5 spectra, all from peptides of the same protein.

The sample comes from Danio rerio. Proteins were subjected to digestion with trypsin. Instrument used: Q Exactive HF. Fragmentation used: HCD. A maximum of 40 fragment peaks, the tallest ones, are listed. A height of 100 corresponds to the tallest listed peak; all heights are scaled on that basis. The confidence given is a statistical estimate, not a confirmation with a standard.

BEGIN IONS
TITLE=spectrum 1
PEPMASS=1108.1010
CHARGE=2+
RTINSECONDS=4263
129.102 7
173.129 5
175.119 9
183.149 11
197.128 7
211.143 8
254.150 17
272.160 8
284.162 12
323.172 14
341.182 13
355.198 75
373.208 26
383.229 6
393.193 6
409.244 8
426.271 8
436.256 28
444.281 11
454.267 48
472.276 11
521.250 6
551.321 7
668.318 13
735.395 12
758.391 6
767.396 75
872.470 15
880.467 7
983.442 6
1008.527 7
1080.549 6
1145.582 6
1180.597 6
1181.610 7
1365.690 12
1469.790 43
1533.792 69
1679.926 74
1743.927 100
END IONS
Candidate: ASITVPIPAGQTAQIVFQAM[Oxidation]R (prob. 99%)
Peaks accounted for: 175.119 y(1)+, 183.149 int PI-CO, 197.128 int VP, 211.143 int PI, 254.150 b(3)-H2O+, 272.160 b(3)+, 355.198 b(4)-H2O+, 373.208 b(4)+, 393.193 y(3)+, 436.256 int PIPAG, 444.281 a(5)+, 454.267 b(5)-H2O+, 472.276 b(5)+, 521.250 y(4)+, 551.321 b(6)-H2O+, 668.318 y(5)+, 758.391 y(14)-H2O++, 767.396 y(6)+, 872.470 y(16)++, 880.467 y(7)+, 1008.527 y(8)+, 1180.597 y(10)+, 1181.610 y(10)+ isotope, 1365.690 y(12)+, 1469.790 y(14)-CH4SO+, 1533.792 y(14)+, 1679.926 y(16)-CH4SO+, 1743.927 y(16)+

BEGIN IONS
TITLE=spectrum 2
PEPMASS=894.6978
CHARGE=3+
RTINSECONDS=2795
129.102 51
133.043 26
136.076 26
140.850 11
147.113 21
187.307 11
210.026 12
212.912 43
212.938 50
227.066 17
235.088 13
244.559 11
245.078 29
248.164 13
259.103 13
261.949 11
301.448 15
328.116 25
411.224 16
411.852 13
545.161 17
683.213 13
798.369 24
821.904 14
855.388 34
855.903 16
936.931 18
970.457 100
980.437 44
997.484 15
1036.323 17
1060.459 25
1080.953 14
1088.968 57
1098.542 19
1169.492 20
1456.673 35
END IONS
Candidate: EDTC[Carbamidomethyl]GC[Carbamidomethyl]SYNGNYYKPGEEFYTK (prob. 99%)
Peaks accounted for: 129.102 y(1)-H2O+, 133.043 C(cam) immonium, 136.076 Y immonium, 147.113 y(1)+, 227.066 b(2)-H2O+, 245.078 b(2)+, 248.164 y(2)+, 328.116 b(3)-H2O+, 411.224 y(3)+, 545.161 b(5)-H2O+, 798.369 y(13)++, 855.388 y(14)++, 936.931 y(15)++, 970.457 y(8)+, 980.437 y(16)++, 1060.459 y(17)++, 1088.968 y(18)++, 1098.542 y(9)+

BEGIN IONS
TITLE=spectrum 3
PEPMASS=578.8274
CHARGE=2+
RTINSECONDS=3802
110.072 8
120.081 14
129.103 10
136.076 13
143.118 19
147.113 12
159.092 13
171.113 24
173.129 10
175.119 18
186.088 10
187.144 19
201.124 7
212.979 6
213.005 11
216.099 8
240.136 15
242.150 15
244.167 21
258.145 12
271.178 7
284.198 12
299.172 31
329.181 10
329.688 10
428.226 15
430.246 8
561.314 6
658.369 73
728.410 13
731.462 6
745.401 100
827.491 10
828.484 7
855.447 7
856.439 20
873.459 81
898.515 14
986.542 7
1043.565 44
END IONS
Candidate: IGIQSPSWLR (prob. 99%)
Peaks accounted for: 143.118 a(2)+, 159.092 W immonium, 171.113 b(2)+, 175.119 y(1)+, 216.099 int QS, 242.150 int IQ, 271.178 y(2)-NH3+, 284.198 b(3)+, 299.172 int GIQ, 329.181 int IQS, 329.688 y(5)++, 428.226 y(7)-H2O++, 561.314 y(4)+, 658.369 y(5)+, 745.401 y(6)+, 855.447 y(7)-H2O+, 856.439 y(7)-NH3+, 873.459 y(7)+, 986.542 y(8)+, 1043.565 y(9)+

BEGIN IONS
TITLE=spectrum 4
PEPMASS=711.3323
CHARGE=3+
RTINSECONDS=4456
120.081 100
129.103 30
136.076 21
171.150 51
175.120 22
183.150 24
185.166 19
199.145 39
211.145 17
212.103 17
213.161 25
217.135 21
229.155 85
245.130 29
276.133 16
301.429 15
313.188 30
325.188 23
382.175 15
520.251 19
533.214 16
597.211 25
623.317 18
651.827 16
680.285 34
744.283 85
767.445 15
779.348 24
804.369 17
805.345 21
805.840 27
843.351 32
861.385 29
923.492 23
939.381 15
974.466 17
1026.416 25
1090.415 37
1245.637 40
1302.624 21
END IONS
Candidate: VVNPLPFFQSC[Carbamidomethyl]VFDM[Oxidation]C[Carbamidomethyl]R (prob. 99%)
Peaks accounted for: 120.081 F immonium, 171.150 a(2)+, 175.120 y(1)+, 199.145 b(2)+, 313.188 b(3)+, 325.188 int NPL, 533.214 y(4)-CH4SO+, 597.211 y(4)+, 680.285 y(5)-CH4SO+, 744.283 y(5)+, 767.445 b(7)+, 779.348 y(6)-CH4SO+, 843.351 y(6)+, 939.381 y(7)-CH4SO+, 1026.416 y(8)-CH4SO+, 1090.415 y(8)+

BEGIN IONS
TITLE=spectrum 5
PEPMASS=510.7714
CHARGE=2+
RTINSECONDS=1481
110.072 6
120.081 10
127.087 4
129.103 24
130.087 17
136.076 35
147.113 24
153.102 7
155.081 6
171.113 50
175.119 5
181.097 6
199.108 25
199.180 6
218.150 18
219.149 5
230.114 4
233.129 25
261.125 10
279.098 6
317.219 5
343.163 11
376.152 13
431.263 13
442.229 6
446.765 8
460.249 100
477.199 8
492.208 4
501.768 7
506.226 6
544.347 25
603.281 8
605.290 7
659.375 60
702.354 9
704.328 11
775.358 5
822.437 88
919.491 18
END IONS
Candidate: TPYDINVAK (prob. 99%)
Peaks accounted for: 129.103 y(1)-H2O+, 130.087 y(1)-NH3+, 136.076 Y immonium, 147.113 y(1)+, 171.113 a(2)+, 181.097 b(2)-H2O+, 199.108 b(2)+, 218.150 y(2)+, 233.129 int PY-CO, 261.125 int PY, 279.098 int YD, 317.219 y(3)+, 343.163 int DIN, 376.152 int PYD, 431.263 y(4)+, 442.229 int DINV, 460.249 y(8)++, 477.199 b(4)+, 501.768 precursor-H2O++, 506.226 int YDIN, 544.347 y(5)+, 603.281 int PYDIN, 659.375 y(6)+, 704.328 b(6)+, 822.437 y(7)+, 919.491 y(8)+

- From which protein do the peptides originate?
  Zonadhesin, like isoform X1 (zanl, A0AC58FX22).